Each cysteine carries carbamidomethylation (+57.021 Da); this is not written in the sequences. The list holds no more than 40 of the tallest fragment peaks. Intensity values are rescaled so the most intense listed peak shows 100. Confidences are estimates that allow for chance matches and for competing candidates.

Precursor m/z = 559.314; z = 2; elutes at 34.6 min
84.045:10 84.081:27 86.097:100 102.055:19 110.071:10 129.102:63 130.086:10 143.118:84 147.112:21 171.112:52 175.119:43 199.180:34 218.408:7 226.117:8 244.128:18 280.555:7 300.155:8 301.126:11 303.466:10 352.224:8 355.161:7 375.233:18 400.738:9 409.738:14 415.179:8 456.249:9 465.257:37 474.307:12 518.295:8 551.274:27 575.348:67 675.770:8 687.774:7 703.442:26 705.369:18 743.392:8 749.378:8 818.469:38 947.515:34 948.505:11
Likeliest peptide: GLEDKTVTVR, 0.99
Mods: none
Formula: C47H84N14O17
Calculated mass: 1116.6139 Da
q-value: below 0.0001
From protein: Lyase (BATR1942_08790, A0ABM5LXT6)
Measured neutral mass: 1116.613 Da
Order taken from the database: G1-L2, T8-V9
Matched peaks:
84.045 10 imm. E-H2O
84.081 27 imm. K-NH3
86.097 100 imm. L/I
102.055 19 imm. E
110.071 10 ?
129.102 63 ?
130.086 10 ?
143.118 84 a2
147.112 21 ?
171.112 52 b2
175.119 43 y1
199.180 34 ?
218.408 7 ?
226.117 8 ?
244.128 18 internal-DK
280.555 7 ?
300.155 8 b3
301.126 11 ?
303.466 10 ?
352.224 8 y6++
355.161 7 ?
375.233 18 y3
400.738 9 y7-H2O++
409.738 14 y7++
415.179 8 b4
456.249 9 ?
465.257 37 y8-H2O++
474.307 12 y4
518.295 8 ?
551.274 27 ?
575.348 67 y5
675.770 8 ?
687.774 7 ?
703.442 26 y6
705.369 18 ?
743.392 8 b7
749.378 8 ?
818.469 38 y7
947.515 34 y8
948.505 11 ?

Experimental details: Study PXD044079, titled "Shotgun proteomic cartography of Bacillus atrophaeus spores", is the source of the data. The sample material stems from Bacillus atrophaeus ATCC 9372. Sample details: strain: ATCC 9372; material: spores; extract: SDS-PAGE single band, trypsin digest. Digestion enzyme: trypsin. MS instrument: Q Exactive HF.